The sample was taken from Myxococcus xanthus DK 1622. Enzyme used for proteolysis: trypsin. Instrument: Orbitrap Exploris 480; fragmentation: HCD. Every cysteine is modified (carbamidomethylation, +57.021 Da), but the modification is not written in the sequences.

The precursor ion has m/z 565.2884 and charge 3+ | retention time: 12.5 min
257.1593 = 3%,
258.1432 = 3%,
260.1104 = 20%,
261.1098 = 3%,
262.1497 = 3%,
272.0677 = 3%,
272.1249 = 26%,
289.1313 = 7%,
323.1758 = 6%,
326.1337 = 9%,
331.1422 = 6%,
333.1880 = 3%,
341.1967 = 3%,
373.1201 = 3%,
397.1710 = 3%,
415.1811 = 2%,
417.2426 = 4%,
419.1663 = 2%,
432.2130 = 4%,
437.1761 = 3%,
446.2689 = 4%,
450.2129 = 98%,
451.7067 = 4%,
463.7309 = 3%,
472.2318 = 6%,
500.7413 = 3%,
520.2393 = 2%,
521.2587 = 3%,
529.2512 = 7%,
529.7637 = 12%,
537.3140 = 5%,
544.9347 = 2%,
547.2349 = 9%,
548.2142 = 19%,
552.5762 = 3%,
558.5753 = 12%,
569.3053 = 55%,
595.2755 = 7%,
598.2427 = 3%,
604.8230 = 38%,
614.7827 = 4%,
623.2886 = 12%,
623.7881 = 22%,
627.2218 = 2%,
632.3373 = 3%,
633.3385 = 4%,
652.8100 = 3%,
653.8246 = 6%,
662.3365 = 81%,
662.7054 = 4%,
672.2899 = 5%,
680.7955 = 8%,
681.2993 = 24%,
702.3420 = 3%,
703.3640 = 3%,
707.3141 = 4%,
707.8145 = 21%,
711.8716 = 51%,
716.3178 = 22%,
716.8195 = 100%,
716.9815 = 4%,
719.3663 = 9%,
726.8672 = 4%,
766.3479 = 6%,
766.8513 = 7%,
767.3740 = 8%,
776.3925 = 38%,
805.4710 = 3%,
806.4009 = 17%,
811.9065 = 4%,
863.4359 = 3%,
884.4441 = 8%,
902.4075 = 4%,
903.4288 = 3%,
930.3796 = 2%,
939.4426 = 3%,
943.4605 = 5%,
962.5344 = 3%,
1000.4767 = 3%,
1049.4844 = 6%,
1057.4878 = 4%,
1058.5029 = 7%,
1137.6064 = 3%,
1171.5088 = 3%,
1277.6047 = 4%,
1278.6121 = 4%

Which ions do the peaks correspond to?
417.2426: y4
884.4441: y9
1137.6064: y11 +PR
569.3053: y11 2+
604.8230: y12 2+ +A
662.3365: y13 2+ +D
711.8716: y14 2+ +V
776.3925: y15 2+ +E
811.9065: y16 2+ +A
272.1249: b3 +AAE
1277.6047: b13
257.1593: y2-H2O
258.1432: y2-NH3
653.8246: y13-NH3 2+
703.3640: y14-NH3 2+
415.1811: AEVD internal
1278.6121: b13 isotope

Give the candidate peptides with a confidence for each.
AAEVDAPRPPSGEAAQK - confident

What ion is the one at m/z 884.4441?
m/z 884.4441, ion y9, the last 9 residues (PPSGEAAQK), charge 1+.